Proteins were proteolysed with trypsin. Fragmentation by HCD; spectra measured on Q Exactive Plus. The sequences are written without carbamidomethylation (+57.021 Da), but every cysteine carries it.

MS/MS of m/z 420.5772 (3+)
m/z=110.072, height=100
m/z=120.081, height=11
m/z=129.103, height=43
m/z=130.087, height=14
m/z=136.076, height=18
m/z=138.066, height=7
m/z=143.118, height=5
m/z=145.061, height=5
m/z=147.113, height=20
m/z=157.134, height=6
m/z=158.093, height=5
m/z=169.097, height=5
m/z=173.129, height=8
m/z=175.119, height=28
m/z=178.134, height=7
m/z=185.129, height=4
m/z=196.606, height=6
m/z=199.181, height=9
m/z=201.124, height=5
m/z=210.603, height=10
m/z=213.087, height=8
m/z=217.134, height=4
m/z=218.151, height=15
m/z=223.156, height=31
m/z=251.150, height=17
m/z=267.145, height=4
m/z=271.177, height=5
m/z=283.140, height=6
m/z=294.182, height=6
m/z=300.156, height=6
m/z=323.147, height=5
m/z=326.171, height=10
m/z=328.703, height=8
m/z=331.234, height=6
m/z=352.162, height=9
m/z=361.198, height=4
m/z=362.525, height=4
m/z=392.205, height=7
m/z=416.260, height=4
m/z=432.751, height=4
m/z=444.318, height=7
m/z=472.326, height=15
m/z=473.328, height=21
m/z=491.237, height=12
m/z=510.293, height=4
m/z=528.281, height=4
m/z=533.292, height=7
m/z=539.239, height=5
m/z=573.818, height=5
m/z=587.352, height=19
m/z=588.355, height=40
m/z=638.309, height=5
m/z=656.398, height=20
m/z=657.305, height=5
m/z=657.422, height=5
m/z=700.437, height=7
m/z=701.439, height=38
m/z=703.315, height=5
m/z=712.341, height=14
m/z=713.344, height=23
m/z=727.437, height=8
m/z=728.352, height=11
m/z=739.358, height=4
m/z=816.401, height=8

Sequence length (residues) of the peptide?
12 residues in total.

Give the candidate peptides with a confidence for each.
LPANHAPDILAK
Estimated confidence: 99%
Other contenders: none close

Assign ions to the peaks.
y1 147.113 | y2 218.151 | y3 331.234 | y4 444.318 | y6 656.398 | y6^2 328.703 | y7 727.437 | y8^2 432.751 | y11^2 573.818 | b5^2 267.145 | b8 816.401 | y1-H2O 129.103 | y1-NH3 130.087 | y2-NH3 201.124 | int PAN 283.140 | int ANH 323.147 | int PDI 326.171 | int PANHA 491.237 | int PDILA 510.293 | imm. H 110.072

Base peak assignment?
The identity of the m/z 110.072 peak is imm. H: the immonium ion of histidine.

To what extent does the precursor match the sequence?
theoretical_mz=420.5751; error=+5.1 ppm.

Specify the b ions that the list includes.
b5 and b8.

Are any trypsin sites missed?
Zero.